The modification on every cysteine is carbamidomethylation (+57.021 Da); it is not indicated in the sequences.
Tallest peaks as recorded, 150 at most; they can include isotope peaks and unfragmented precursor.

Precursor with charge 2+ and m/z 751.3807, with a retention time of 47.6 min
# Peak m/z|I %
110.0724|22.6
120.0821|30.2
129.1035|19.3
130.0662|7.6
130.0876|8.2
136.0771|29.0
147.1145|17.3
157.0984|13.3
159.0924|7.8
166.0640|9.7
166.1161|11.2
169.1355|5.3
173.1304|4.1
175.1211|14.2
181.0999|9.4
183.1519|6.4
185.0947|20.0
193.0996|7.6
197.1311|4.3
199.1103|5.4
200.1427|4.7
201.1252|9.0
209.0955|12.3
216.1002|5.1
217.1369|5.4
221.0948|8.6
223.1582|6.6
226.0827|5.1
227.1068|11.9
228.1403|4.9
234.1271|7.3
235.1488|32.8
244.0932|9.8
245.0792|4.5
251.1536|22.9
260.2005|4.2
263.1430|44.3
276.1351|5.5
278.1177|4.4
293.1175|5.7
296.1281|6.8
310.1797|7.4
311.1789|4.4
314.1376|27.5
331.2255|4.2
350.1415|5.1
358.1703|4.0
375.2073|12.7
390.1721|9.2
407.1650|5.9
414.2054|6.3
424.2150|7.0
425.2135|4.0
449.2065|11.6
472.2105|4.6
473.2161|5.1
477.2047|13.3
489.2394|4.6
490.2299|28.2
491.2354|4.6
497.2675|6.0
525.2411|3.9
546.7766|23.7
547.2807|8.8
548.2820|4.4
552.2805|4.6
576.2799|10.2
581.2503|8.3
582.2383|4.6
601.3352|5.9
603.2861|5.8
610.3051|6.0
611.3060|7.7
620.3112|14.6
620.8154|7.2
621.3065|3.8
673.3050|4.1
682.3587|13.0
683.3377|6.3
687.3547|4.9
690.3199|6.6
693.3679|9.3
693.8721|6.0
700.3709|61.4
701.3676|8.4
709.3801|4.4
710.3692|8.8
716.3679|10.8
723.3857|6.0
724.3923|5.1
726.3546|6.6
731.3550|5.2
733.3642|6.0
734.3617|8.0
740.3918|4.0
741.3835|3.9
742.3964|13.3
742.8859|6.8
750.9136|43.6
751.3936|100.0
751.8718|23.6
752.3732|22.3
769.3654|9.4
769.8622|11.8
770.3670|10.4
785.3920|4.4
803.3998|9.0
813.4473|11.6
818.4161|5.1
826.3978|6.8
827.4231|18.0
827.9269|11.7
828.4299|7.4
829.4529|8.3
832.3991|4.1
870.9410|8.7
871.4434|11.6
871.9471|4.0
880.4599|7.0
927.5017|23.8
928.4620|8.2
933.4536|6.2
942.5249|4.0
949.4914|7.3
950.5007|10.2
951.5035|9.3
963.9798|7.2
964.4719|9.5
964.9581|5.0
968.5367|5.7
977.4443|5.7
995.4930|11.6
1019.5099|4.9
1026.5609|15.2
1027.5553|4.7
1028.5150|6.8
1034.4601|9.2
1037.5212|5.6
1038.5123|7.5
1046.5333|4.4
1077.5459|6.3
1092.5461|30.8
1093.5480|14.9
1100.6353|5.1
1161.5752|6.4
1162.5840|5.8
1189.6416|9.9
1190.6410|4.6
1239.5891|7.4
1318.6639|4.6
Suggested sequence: YVFPDGNANTYIK (confidence 0.85); or another sequence or form (confidence 0.15)
Formula: C70H100N16O21
Calculated monoisotopic mass: 1500.7249 Da
Precursor error: +14.6 ppm
Bond coverage: 6 of 12
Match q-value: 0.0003
Residues whose order the peaks leave open: Y1-V2, G6-Y11
Matched peaks:
| m/z | ion |
|---|---|
| 147.1145 | y1 |
| 260.2005 | y2 |
| 880.4599 | y8 |
| 995.4930 | y9 |
| 1092.5461 | y10 |
| 546.7766 | y10++ |
| 620.3112 | y11++ |
| 263.1430 | b2 |
| 129.1035 | y1-H2O |
| 130.0876 | y1-NH3 |
| 489.2394 | y9-H2O++ |
| 611.3060 | y11-H2O++ |
| 235.1488 | a2 |
| 120.0821 | immonium F |
| 136.0771 | immonium Y |
| 547.2807 | y10++ 13C |
| 620.8154 | y11++ 13C |
| 1093.5480 | y10 13C |

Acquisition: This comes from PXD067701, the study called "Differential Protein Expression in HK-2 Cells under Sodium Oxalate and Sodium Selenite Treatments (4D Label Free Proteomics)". Sample source (organism): Homo sapiens. Conditions of this sample: strain: HK-2; material: cells. Protease: trypsin. MS instrument: Q Exactive | fragmentation: HCD.